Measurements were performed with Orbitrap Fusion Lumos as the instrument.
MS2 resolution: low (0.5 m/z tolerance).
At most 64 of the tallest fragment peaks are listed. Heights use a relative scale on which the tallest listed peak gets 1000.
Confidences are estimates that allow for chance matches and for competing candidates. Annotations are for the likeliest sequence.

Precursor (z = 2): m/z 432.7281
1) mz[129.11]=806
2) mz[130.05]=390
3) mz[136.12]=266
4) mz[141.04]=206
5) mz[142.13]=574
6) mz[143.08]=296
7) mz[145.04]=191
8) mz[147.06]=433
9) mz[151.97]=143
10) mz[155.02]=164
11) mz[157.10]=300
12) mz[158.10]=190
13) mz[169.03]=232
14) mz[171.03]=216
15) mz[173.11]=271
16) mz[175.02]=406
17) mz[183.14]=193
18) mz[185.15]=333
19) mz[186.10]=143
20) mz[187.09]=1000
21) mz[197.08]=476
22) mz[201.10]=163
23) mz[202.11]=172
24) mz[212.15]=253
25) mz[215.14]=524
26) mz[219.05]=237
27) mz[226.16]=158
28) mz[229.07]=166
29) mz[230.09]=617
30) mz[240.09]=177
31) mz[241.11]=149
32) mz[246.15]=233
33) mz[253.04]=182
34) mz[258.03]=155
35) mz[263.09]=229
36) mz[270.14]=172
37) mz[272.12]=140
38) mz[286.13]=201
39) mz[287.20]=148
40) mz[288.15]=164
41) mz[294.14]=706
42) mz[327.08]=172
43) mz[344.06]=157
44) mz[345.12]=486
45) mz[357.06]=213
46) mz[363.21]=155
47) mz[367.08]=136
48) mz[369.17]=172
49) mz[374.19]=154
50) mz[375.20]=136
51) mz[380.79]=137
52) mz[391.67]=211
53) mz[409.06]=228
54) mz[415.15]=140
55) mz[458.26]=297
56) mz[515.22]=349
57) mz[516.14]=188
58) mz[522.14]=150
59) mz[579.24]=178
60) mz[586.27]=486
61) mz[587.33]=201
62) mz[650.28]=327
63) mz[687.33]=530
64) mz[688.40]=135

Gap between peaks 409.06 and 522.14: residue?
The gap comes to 113.08. The residue that fits is leucine or isoleucine (L/I), residue mass 113.08.

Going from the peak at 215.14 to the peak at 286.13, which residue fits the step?
A gap of 70.99 fits alanine (A), residue mass 71.04.

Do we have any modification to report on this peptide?
Yes. Mods: oxidation on M7.

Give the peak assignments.
  147.06 y1+ +K
  294.14 y2+ +M(ox)
  409.06 y3+ +D
  522.14 y4+ +L
  579.24 y5+ +G
  650.28 y6+ +A
  215.14 b2+ +IT
  286.13 b3+ +A
  129.11 y1-H2O+
  197.08 b2-H2O+
  187.09 a2+
  258.03 a3+

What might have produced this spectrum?
ITAGLDM(ox)K (confident, 99%)

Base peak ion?
Assignment for m/z 187.09: a2+, i.e. the first 2 residues (IT), charge 1+, minus CO.